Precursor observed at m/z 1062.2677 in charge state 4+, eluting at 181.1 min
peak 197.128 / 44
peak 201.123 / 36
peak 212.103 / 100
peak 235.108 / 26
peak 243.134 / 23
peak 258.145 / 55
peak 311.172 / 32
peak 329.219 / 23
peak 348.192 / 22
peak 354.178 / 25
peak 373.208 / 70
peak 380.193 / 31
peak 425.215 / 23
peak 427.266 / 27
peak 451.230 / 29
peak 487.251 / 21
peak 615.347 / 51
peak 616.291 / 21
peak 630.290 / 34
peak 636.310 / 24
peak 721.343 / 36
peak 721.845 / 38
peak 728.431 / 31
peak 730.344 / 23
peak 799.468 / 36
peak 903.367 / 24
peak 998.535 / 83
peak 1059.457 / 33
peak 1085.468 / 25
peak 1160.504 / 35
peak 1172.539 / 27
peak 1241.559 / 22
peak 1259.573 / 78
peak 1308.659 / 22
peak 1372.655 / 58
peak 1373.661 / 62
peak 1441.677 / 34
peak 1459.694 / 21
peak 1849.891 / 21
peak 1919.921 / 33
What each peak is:
- y4, 373.208
- y5 +N, 487.251
- y6 +K, 615.347
- y7 +L, 728.431
- y8 +A, 799.468
- b2 +SI, 201.123
- b3 +G, 258.145
- b11, 1160.504
- b12 +V, 1259.573
- b12(2+), 630.290
- b13 +I, 1372.655
- b14 +S, 1459.694
- b14(2+), 730.344
- b18, 1919.921
- b12-18, 1241.559
- b13-64, 1308.659
- b14-18, 1441.677
- b14-18(2+), 721.343
- internal PV, 197.128
- internal PN, 212.103
- internal SF, 235.108
- internal LE, 243.134
- internal NPV, 311.172
- internal ISF, 348.192
- internal NPAA, 354.178
- internal APNP, 380.193
- internal PAANA, 425.215
- internal ALKN, 427.266
- internal PNPAA, 451.230
- b14-18(2+) iso1, 721.845
- b13 iso1, 1373.661
Best hit: SIGVAEM[Oxidation]DGHFVISFLEAPNPAANASM[Oxidation]EEWTLALKNPVSA
Estimated probability: 90%
PTMs: oxidation on M7 and oxidation on M27
Monoisotopic mass: 4245.0398 Da
Mass error: +0.4 ppm
Explained intensity: 81%
Backbone bonds with an ion: 12 of 39
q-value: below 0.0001
From protein: Uncharacterized protein (CT2131, Q8KAM5)
Organism: Chlorobaculum tepidum
Measured neutral mass: 4245.042 Da
Stretches of unproven order: S1-I2, V4-F11, F15-A18, P19-L32, P37-A40

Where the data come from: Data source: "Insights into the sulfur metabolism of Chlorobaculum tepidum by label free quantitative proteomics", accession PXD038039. The origin of the sample is Chlorobaculum tepidum TLS. The enzyme used for digestion was trypsin. MS/MS fragmentation: HCD.